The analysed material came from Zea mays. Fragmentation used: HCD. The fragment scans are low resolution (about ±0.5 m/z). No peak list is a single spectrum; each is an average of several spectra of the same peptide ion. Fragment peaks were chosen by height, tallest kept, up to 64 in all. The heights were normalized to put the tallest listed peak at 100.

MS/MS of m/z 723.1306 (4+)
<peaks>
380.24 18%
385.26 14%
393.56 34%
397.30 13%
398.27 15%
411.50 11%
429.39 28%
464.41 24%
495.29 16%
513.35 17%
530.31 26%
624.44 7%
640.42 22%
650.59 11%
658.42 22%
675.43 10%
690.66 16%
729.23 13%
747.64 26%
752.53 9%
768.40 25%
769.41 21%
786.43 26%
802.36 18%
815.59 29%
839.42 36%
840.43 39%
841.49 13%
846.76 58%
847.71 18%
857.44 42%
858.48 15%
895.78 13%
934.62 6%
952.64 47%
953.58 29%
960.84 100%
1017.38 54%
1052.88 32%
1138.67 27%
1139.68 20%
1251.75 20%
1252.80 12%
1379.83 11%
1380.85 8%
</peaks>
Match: QGAGTDQQALLDAQLQLWHHTIAFVK (very strong)
Theoretical neutral mass: 2888.4933 Da
Explained intensity: 78%
Cleavages seen: 12 of 25
Peaks accounted for: {"b5-H2O": 397.30, "b5-NH3": 398.27, "b9^2": 429.39, "y4": 464.41, "b6-NH3": 513.35, "b6": 530.31, "b7-H2O": 640.42, "b7": 658.42, "y11^2 or b14-H2O^2": 690.66, "b8-H2O": 768.40, "b8": 786.43, "y7": 815.59, "b9-H2O": 839.42, "b9-NH3": 840.43, "b9-NH3 13C": 841.49, "y14^2": 846.76, "b9": 857.44, "b9 13C": 858.48, "y8-H2O": 934.62, "y8": 952.64, "y8 13C": 953.58, "y16^2": 960.84, "y17^2": 1017.38, "y18^2": 1052.88, "y9": 1138.67, "y9 13C": 1139.68, "y10": 1251.75, "y10 13C": 1252.80, "y11": 1379.83, "y11 13C": 1380.85}